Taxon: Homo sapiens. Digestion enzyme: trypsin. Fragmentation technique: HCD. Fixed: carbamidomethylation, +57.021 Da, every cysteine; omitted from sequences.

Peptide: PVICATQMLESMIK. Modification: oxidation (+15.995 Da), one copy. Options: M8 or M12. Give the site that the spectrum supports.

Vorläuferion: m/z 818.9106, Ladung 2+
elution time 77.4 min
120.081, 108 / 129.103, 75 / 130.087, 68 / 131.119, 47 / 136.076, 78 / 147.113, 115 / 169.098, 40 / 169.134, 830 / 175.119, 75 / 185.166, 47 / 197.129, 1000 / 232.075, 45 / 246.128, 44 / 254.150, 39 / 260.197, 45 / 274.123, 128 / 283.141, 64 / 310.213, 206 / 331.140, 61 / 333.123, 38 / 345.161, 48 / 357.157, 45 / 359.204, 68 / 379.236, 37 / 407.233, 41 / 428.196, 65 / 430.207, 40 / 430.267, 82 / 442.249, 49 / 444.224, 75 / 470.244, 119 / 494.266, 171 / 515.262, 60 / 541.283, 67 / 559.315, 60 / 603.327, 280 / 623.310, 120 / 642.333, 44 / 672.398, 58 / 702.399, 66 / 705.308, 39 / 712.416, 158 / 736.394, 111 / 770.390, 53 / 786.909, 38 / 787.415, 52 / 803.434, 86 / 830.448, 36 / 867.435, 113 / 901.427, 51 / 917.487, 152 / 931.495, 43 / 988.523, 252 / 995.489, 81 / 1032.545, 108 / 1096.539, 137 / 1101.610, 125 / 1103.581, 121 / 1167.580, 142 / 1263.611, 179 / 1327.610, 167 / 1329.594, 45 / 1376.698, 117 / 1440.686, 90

Modified at M12: PVICATQMLESM(+15.99)IK. Agreement with y4 at 494.266, y5 at 623.310 and y6 at 736.394 is found for M12 but not for M8.

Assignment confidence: 99%
Matched peaks: 147.113 = y1 | 260.197 = y2 | 407.233 = y3 | 494.266 = y4 | 623.310 = y5 | 736.394 = y6 | 867.435 = y7 | 995.489 = y8 | 1096.539 = y9 | 1167.580 = y10 | 1327.610 = y11 | 1440.686 = y12 | 197.129 = b2 | 310.213 = b3 | 470.244 = b4 | 541.283 = b5 | 642.333 = b6 | 770.390 = b7 | 901.427 = b8 | 129.103 = y1-H2O | 130.087 = y1-NH3 | 430.267 = y4-CH4SO | 672.398 = y6-CH4SO | 803.434 = y7-CH4SO | 931.495 = y8-CH4SO | 1032.545 = y9-CH4SO | 1103.581 = y10-CH4SO | 1263.611 = y11-CH4SO | 1376.698 = y12-CH4SO | 169.134 = a2 | 442.249 = a4 | 786.909 = precursor-CH4SO(2+) | 232.075 = CA internal | 246.128 = IC-CO internal | 274.123 = IC internal | 333.123 = CAT internal | 345.161 = ICA internal | 787.415 = precursor-CH4SO(2+) isotope